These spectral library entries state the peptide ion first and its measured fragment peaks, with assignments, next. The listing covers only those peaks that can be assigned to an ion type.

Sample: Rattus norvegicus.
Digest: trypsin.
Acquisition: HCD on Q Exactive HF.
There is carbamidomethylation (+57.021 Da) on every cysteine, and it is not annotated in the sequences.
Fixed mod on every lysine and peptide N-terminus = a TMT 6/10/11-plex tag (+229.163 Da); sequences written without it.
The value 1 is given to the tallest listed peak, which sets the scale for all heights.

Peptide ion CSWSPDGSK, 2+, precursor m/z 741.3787
[230.1705]=0.847 = tag ion
[362.2061]=0.124 = a1
[376.2759]=0.211 = y1
[390.2001]=0.381 = b1
[477.2331]=0.233 = b2
[520.3302]=1.000 = y3
[635.3206]=0.166 = a3
[663.3154]=0.299 = b3
[732.4098]=0.660 = y5
[750.3442]=0.380 = b4
[819.4416]=0.401 = y6
[962.4277]=0.549 = b6
[1005.5176]=0.125 = y7
[1092.5582]=0.229 = y8
Match probability: 0.99